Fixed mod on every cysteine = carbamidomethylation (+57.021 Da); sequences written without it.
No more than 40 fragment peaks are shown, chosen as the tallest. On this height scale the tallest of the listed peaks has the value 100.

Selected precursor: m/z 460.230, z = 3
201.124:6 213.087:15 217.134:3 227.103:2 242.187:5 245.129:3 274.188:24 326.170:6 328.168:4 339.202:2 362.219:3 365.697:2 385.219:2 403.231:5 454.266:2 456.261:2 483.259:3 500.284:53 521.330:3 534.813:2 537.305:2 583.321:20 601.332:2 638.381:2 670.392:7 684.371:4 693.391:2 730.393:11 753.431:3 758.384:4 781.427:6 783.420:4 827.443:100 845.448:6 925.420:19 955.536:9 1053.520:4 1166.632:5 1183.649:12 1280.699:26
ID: PDLKPFT(ph)PEVR
Match confidence: 0.99
Close rivals: none
Chemical formula: C60H96N15O20P
Share of listed intensity explained: 78%
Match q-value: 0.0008
From protein: Microtubule-associated protein 1A (MAP1A, P78559)
Order taken from the database: P1-D2, P5-T7, V10-R11
What each peak is:
201.124:6[?] 213.087:15[b2] 217.134:3[int PF-CO] 227.103:2[int PE] 242.187:5[int LK] 245.129:3[int PF] 274.188:24[y2] 326.170:6[b3] 328.168:4[?] 339.202:2[?] 362.219:3[?] 365.697:2[y6-H3PO4^2] 385.219:2[y3-H2O] 403.231:5[y3] 454.266:2[b4] 456.261:2[?] 483.259:3[y4-NH3] 500.284:53[y4] 521.330:3[?] 534.813:2[y9-H3PO4^2] 537.305:2[?] 583.321:20[y5-H3PO4] 601.332:2[?] 638.381:2[?] 670.392:7[?] 684.371:4[?] 693.391:2[?] 730.393:11[y6-H3PO4] 753.431:3[?] 758.384:4[?] 781.427:6[b7-H3PO4] 783.420:4[?] 827.443:100[y7-H3PO4] 845.448:6[?] 925.420:19[y7] 955.536:9[y8-H3PO4] 1053.520:4[y8] 1166.632:5[?] 1183.649:12[y10-H3PO4] 1280.699:26[?]

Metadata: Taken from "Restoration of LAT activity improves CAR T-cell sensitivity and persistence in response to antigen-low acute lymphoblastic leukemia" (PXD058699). The sample material stems from Homo sapiens. Digestion protease: trypsin. MS instrument: Q Exactive HF-X. Charge deconvolution was applied to those fragments whose charge was readable.